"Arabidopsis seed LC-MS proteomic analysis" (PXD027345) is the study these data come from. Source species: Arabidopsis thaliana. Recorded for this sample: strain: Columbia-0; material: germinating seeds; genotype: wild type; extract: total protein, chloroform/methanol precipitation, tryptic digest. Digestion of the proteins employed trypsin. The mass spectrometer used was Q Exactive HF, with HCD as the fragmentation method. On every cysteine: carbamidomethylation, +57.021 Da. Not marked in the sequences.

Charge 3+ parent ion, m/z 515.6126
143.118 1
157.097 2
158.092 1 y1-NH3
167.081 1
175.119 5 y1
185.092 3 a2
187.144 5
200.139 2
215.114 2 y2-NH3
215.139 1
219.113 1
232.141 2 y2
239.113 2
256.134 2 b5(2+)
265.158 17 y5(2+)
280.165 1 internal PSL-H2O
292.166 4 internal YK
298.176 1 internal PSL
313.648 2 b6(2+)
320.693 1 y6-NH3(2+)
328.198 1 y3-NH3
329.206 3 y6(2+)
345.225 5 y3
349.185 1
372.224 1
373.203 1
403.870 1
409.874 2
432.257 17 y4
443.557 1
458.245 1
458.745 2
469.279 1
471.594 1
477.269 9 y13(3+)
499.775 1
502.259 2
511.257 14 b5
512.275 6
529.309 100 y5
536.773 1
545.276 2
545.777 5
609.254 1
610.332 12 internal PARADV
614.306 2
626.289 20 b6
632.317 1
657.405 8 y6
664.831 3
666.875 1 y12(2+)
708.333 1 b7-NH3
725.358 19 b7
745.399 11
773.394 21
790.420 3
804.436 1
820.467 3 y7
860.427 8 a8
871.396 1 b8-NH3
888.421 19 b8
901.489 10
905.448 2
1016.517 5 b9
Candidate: DPARADVYKPSLGR (prob. 99%)
PTMs: none | Calculated mass: 1543.8107 Da | Precursor error: +3.4 ppm | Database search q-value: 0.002 | Observed mass: 1543.816 Da | Specificity: one end was not made by the enzyme | Order taken from the database: A3-A5